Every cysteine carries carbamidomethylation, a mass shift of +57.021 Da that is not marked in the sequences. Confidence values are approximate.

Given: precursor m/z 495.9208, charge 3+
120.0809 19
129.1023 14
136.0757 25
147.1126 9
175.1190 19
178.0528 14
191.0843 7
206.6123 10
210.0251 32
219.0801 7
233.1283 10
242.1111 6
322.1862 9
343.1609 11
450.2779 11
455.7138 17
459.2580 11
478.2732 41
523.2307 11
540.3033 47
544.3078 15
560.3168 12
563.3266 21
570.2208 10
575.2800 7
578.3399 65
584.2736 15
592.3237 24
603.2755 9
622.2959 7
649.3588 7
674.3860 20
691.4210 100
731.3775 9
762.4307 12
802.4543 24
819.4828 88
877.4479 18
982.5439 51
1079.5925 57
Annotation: 147.1126 [y1], 450.2779 [y3], 578.3399 [y4], 691.4210 [y5], 819.4828 [y6], 982.5439 [y7], 1079.5925 [y8], 540.3033 [y8++], 219.0801 [b2], 129.1023 [y1-H2O], 802.4543 [y6-NH3], 242.1111 [b3-CH4SO], 343.1609 [b4-CH4SO], 603.2755 [b6-CH4SO], 191.0843 [a2], 120.0809 [immonium F], 136.0757 [immonium Y]
Top candidate: M(+15.99)ASTPYQLQFRK - 99%
Modifications: oxidation on M1; Monoisotopic mass: 1484.7446 Da; Precursor error: -2.7 ppm; Bonds covered: 8 of 11; Observed mass: 1484.741 Da; Stretches of unproven order: M1-A2, S3-T4, F10-R11

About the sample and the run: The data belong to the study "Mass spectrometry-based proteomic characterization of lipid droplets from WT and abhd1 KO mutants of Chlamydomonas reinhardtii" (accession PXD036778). The sample analysed here came from Chlamydomonas reinhardtii. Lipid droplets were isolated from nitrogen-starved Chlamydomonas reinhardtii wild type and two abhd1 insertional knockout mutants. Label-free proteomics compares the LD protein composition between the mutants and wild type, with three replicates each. Experimental condition: material: isolated lipid droplets; treatment: nitrogen starvation; genotype: abhd1-1 knockout. Digestion was done with trypsin. Instrument for these spectra: Q Exactive HF.